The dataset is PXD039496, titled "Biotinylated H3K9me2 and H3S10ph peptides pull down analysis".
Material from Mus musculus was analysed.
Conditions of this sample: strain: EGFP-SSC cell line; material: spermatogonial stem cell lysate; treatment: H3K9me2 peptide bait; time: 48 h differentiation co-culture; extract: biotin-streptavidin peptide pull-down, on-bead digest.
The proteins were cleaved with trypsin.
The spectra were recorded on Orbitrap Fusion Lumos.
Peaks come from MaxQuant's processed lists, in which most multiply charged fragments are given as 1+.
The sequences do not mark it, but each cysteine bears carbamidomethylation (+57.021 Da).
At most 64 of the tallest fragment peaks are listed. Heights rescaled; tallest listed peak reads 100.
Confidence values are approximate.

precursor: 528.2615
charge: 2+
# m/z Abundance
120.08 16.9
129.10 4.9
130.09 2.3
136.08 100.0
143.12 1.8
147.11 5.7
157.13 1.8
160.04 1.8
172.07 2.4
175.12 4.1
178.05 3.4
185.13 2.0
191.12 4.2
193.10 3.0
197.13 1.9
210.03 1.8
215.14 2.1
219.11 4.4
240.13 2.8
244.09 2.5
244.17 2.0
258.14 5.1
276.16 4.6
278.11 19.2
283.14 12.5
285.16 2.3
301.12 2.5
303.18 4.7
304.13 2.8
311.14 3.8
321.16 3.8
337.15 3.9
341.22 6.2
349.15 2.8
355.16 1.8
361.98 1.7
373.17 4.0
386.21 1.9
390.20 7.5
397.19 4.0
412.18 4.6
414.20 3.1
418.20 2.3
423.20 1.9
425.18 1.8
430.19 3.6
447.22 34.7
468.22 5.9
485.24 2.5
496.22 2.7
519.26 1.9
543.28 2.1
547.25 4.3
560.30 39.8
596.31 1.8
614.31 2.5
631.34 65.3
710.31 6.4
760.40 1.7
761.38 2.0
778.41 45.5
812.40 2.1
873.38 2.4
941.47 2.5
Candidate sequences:
#1 GGYFALGNEK, 99%
Modified residues: none
Calculated mass: 1054.5084 Da
Explained intensity: 84%
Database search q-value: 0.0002
From protein: U3 small nucleolar RNA-associated protein 18 homolog (Utp18, Q5SSI6)
Position in protein: 529-538
Organism: Mus musculus
Assignments:
* 120.08 = Imm-F
* 129.10 = y1-H2O+
* 130.09 = y1-NH3+
* 136.08 = Imm-Y
* 147.11 = y1+
* 157.13 = internal-AL-CO
* 172.07 = internal-GN
* 185.13 = internal-AL
* 191.12 = internal-FA-CO
* 219.11 = internal-FA
* 244.09 = internal-NE
* 258.14 = y2-H2O+
* 276.16 = y2+
* 278.11 = b3+
* 283.14 = internal-YF-CO
* 285.16 = internal-LGN
* 301.12 = internal-GNE
* 311.14 = internal-YF
* 373.17 = y3-NH3+
* 390.20 = y3+
* 397.19 = a4+
* 414.20 = internal-LGNE
* 425.18 = b4+
* 430.19 = y4-NH3+
* 447.22 = y4+
* 468.22 = a5+
* 496.22 = b5+
* 519.26 = precursor-H2O++
* 543.28 = y5-NH3+
* 560.30 = y5+
* 614.31 = y6-NH3+
* 631.34 = y6+
* 760.40 = y7-H2O+
* 761.38 = y7-NH3+
* 778.41 = y7+
* 941.47 = y8+